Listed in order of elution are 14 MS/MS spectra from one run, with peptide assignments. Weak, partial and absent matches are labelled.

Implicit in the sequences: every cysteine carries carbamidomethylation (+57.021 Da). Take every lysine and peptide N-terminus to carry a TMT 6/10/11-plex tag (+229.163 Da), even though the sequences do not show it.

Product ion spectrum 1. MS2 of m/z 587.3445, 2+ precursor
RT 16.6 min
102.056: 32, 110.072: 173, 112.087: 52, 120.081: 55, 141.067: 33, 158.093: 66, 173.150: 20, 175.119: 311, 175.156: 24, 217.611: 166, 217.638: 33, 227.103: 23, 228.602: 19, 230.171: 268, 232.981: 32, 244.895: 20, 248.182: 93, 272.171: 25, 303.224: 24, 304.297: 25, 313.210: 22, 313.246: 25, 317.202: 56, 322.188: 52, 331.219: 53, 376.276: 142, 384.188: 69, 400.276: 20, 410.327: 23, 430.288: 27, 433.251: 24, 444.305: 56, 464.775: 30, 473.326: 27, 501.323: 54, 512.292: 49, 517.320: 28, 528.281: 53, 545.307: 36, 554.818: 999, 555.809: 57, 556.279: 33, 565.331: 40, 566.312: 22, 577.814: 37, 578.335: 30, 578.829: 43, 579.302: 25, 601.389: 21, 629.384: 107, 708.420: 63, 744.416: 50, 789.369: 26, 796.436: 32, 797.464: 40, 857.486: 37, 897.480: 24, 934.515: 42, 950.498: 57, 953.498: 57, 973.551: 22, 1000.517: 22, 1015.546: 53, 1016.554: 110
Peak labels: 175.12 y1+ +R | 545.31 y5+ | 857.49 y8+ +LAQ | 317.20 b1+ +S | 430.29 b2+ +L | 501.32 b3+ +A | 629.38 b4+ +Q | 797.46 b6+ +PA | 158.09 y1-NH3+ | 528.28 y5-NH3+ | 708.42 b5-H2O+ | 473.33 a3+ | 601.39 a4+ | 578.34 prec-H2O++ | 578.83 prec-NH3++ | 112.09 R-NH3 immonium | 230.17 tag ion
Candidate sequences: {"SLAQPATTR": 0.70}

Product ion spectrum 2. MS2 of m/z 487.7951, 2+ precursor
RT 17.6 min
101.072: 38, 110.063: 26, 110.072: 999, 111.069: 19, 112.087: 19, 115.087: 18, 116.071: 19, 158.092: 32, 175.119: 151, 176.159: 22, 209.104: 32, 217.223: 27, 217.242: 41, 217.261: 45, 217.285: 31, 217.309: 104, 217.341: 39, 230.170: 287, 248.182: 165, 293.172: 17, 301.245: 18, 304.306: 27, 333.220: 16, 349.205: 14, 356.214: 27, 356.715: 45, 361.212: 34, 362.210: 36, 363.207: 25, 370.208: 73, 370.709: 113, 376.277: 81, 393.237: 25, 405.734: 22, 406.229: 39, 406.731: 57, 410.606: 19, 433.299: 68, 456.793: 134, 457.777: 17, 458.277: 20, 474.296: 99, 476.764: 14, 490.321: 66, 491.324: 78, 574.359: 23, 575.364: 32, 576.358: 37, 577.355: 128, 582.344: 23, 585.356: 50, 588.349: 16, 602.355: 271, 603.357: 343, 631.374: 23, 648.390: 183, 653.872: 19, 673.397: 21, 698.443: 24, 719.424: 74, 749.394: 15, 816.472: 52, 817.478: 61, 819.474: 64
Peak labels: nothing assigned
Candidate sequences: unassigned

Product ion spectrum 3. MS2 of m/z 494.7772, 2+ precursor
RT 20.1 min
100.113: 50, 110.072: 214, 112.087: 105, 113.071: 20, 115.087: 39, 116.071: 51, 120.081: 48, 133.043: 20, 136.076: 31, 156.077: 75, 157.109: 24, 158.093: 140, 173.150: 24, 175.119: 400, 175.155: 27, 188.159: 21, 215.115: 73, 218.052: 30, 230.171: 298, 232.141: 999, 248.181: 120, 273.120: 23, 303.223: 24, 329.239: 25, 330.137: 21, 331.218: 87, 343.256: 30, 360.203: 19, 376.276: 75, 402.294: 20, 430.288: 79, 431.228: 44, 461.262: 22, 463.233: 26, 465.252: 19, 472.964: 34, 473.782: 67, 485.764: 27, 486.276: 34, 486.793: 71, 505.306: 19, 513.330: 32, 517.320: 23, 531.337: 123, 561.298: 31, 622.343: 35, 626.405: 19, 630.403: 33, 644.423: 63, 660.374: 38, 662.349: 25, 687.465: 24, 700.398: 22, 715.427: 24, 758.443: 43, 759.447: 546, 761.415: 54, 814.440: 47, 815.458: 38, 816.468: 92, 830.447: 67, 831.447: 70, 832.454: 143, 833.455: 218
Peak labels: nothing assigned
Candidate sequences: unidentified

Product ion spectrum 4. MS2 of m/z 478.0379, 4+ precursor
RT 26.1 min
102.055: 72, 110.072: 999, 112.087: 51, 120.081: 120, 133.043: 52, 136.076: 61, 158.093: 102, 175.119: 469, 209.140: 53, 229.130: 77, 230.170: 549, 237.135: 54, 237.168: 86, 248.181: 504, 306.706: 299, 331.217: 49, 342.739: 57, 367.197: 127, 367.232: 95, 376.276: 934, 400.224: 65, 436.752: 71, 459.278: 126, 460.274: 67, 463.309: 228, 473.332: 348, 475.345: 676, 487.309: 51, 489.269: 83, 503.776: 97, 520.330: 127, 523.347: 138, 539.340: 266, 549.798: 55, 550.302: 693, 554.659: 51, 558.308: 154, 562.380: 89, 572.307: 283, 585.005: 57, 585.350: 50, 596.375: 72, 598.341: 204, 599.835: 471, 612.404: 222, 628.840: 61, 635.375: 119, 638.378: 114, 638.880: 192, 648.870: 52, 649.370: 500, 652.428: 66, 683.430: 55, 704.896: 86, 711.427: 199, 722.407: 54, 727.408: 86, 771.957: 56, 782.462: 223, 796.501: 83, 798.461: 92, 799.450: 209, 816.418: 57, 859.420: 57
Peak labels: nothing assigned
Candidate sequences: unassigned

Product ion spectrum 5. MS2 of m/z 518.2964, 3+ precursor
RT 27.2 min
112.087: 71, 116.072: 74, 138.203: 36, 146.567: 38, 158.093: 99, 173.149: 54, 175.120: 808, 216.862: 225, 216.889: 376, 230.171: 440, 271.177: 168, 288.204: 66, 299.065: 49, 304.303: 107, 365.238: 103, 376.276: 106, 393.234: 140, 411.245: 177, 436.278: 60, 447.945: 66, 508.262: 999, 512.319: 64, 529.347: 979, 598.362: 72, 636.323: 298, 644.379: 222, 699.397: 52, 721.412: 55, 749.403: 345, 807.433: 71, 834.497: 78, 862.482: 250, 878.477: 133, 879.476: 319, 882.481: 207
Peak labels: nothing assigned
Candidate sequences: no confident match

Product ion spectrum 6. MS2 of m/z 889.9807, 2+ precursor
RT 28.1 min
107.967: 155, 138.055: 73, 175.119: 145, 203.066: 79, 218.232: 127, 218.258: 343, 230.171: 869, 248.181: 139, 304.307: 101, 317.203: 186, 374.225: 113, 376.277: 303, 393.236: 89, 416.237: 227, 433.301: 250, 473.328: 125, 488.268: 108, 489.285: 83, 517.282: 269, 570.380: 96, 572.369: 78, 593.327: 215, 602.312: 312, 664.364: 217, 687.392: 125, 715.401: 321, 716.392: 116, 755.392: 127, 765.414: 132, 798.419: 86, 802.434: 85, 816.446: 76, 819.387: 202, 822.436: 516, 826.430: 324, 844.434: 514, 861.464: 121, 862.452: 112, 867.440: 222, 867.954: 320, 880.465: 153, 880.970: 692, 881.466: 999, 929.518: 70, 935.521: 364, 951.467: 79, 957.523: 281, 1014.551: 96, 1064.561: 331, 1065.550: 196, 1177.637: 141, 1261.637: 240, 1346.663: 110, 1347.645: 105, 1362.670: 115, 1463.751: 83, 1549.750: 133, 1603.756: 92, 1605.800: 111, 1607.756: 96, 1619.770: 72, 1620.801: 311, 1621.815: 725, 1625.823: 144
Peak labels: nothing assigned
Candidate sequences: none found

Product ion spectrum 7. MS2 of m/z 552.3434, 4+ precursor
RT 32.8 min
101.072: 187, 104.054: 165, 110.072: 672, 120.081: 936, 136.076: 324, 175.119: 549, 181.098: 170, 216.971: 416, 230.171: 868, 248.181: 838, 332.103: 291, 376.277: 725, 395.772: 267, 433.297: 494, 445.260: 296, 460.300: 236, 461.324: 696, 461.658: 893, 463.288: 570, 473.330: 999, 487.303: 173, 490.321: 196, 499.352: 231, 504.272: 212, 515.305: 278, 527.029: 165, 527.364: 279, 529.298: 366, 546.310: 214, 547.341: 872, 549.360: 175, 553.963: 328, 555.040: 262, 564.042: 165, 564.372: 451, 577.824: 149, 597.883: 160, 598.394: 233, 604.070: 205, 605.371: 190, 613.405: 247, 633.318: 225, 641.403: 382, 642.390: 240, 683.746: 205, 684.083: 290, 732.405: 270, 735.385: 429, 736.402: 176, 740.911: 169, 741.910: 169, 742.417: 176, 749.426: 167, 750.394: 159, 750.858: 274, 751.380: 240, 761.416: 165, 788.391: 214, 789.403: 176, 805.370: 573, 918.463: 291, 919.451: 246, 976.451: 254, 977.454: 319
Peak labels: nothing assigned
Candidate sequences: no reliable match

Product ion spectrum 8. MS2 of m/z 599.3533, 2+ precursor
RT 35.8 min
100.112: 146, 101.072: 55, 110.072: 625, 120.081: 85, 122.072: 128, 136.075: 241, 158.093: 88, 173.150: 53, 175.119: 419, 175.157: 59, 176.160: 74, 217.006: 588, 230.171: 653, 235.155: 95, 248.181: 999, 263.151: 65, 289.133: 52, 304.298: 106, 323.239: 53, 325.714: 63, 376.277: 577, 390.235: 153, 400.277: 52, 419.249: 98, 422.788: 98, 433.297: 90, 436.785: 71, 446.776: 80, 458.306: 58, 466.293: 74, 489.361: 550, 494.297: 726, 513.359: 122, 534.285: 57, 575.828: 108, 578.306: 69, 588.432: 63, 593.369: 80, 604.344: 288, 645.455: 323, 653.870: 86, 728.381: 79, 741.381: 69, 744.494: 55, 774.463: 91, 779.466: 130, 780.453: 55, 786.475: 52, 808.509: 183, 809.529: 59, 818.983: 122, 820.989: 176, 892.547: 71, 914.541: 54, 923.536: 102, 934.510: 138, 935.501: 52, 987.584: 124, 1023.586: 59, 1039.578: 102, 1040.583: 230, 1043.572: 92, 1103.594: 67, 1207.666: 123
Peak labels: 175.12 y1+ +R | 419.25 y3+ +IM | 400.28 b2+ +GL | 513.36 b3+ +L | 325.71 b4++ +H | 779.47 b5+ +E | 390.24 b5++ | 892.55 b6+ +I | 446.78 b6++ | 1023.59 b7+ +M | 158.09 y1-NH3+ | 289.13 y2-NH3+ | 110.07 H immonium | 230.17 tag ion
Candidate sequences: {"GLLHEIMR": 0.70}

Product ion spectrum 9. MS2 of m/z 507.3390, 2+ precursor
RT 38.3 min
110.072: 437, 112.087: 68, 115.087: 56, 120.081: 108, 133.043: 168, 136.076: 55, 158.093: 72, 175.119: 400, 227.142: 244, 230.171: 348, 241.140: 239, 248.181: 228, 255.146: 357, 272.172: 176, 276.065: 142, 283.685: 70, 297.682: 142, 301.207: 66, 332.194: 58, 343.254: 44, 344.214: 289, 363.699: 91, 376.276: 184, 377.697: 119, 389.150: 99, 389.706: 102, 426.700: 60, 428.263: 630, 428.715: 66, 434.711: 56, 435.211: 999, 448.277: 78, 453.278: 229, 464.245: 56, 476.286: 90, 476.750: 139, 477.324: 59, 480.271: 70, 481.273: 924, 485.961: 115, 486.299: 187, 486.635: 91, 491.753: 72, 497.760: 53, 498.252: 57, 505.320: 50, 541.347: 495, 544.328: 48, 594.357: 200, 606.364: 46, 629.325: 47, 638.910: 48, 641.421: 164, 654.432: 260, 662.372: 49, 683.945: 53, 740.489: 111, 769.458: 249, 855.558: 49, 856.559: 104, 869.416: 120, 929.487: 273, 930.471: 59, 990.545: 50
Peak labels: 175.12 y1+ +R | 344.21 b1+ +N | 641.42 b4+ +ALI | 740.49 b5+ +V | 158.09 y1-NH3+ | 112.09 R-NH3 immonium | 230.17 tag ion
Candidate sequences: {"NALIVVR": 0.55}

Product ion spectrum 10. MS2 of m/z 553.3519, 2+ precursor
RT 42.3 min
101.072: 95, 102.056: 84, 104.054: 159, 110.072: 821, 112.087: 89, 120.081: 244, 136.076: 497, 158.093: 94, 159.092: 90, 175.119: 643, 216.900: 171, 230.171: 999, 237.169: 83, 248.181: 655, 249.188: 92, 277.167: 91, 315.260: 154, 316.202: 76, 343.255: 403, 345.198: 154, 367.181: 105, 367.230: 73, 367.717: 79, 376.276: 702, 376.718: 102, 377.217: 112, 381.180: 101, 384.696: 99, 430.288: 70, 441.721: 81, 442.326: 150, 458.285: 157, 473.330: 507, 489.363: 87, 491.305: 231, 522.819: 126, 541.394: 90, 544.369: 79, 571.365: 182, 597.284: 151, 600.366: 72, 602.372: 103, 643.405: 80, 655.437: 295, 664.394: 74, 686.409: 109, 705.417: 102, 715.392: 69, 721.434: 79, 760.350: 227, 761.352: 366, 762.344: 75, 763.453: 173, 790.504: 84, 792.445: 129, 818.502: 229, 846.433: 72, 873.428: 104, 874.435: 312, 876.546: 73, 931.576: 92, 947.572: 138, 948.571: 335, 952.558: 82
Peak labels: 175.12 y1+ +R | 763.45 y6+ | 343.26 b1+ +L | 442.33 b2+ +V | 541.39 b3+ +V | 655.44 b4+ +N | 818.50 b5+ +Y | 931.58 b6+ +L | 158.09 y1-NH3+ | 315.26 a1+ | 790.50 a5+ | 112.09 R-NH3 immonium | 136.08 Y immonium | 230.17 tag ion
Candidate sequences: {"LVVNYLR": 0.65}

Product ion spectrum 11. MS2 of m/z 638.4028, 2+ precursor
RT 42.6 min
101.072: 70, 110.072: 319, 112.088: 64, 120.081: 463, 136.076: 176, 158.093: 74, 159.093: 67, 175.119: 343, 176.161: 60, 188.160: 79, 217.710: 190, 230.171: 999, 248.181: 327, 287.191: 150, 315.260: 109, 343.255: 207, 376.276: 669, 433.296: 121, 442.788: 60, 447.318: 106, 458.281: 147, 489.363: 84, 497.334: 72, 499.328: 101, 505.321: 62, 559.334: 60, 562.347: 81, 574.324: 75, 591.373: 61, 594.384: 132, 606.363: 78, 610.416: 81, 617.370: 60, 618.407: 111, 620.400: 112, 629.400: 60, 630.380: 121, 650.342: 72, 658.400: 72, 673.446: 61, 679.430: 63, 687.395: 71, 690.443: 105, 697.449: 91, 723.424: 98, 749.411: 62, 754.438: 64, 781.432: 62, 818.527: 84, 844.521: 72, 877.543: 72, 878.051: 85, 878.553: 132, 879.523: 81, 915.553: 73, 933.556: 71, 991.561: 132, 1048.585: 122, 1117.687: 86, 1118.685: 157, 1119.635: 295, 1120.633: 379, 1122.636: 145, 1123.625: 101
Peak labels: 376.28 y1+ +K | 505.32 y2+ +E | 618.41 y3+ +L | 818.53 y5+ +TV | 933.56 y6+ +D | 343.26 b1+ +L | 458.28 b2+ +D | 559.33 b3+ +T | 658.40 b4+ +V | 915.55 y6-H2O+ | 315.26 a1+ | 629.40 prec-H2O++ | 230.17 tag ion
Candidate sequences: {"LDTVLEK": 0.80}
Another precursor seems to contribute: GPILSFASTR/2 at m/z 639.38, with 175.12 y1+ | 497.33 b3+ | 610.42 b4+ | 697.45 b5+ | 844.52 b6+ | 991.56 y9+

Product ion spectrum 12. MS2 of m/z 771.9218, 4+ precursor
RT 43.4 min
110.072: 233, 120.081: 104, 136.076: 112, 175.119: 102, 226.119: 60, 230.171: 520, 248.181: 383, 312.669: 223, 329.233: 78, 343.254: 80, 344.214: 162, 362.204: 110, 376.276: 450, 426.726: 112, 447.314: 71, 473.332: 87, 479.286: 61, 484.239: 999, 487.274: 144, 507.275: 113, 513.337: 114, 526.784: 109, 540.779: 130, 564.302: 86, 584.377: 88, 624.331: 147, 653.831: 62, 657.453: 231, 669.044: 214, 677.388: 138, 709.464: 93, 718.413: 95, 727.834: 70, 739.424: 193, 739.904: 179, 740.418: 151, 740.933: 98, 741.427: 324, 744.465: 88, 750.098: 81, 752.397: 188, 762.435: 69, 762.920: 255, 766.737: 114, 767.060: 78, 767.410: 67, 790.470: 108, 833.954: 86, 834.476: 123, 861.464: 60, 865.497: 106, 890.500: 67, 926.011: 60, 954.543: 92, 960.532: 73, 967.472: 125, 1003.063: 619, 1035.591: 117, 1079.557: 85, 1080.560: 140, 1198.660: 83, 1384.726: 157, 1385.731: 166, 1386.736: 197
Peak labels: nothing assigned
Candidate sequences: unassigned

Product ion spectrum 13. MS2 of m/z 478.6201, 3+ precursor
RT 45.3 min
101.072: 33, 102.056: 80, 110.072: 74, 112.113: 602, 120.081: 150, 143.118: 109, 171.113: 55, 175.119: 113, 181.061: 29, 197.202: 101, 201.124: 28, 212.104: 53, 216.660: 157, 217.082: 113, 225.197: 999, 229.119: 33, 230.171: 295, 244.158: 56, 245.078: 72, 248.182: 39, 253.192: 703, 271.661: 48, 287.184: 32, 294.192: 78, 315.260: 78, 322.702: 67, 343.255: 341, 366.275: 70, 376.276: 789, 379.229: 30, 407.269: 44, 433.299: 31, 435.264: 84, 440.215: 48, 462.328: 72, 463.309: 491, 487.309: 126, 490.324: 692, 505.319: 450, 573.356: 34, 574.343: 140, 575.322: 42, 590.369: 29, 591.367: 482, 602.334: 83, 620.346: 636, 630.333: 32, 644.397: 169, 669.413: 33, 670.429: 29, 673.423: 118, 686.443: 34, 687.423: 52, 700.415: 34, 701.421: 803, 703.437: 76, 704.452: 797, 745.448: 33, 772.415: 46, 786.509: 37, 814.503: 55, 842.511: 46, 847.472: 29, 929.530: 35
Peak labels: 376.28 y1+ +K | 433.30 y2+ +G | 490.32 y3+ +G | 294.19 y4++ +P | 644.40 y5+ +G | 322.70 y5++ | 745.45 y6+ +T | 847.47 b5+ | 505.32 a2+ | 212.10 internal GPG | 230.17 tag ion
Candidate sequences: {"M[Oxidation]RRTGPGGK": 0.75, "IFNIPDEK": 0.10}
More than one sequence is compatible with the scan.

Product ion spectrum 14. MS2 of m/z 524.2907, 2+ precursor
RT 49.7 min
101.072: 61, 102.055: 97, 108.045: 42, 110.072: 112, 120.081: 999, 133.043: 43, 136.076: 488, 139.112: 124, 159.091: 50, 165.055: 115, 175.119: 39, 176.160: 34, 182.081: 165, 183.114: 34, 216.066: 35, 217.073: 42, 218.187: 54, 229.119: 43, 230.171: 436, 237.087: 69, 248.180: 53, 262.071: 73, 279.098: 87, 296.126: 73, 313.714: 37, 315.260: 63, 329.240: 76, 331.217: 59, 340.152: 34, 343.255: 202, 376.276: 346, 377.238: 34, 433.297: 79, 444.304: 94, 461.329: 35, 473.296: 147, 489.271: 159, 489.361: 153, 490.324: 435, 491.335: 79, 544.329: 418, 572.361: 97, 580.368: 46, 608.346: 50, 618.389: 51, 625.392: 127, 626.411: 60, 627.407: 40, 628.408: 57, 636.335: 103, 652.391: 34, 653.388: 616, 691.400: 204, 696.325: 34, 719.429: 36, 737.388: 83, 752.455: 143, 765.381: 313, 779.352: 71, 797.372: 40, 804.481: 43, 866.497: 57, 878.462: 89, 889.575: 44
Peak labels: nothing assigned
Candidate sequences: no peptide assigned

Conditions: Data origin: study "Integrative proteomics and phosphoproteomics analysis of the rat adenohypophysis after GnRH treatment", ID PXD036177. Organism of origin: Rattus norvegicus. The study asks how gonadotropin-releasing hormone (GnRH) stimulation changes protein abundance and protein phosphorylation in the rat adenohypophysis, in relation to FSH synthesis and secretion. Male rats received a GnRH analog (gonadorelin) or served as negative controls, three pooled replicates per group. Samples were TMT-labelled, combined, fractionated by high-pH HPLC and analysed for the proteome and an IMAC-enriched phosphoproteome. Adenohypophysis lysed in 8 M urea, reduced, alkylated, trypsin digested, TMT labelled, high-pH reverse-phase fractionated, IMAC phosphopeptide enrichment; EASY-nLC 1200 nanoLC coupled to Q Exactive HF-X, DDA, MaxQuant. Conditions of this sample: material: adenohypophysis; multiplexed conditions: negative control and GnRH (gonadorelin) treated. The sample was digested using trypsin. The technique used to fragment the peptides was HCD.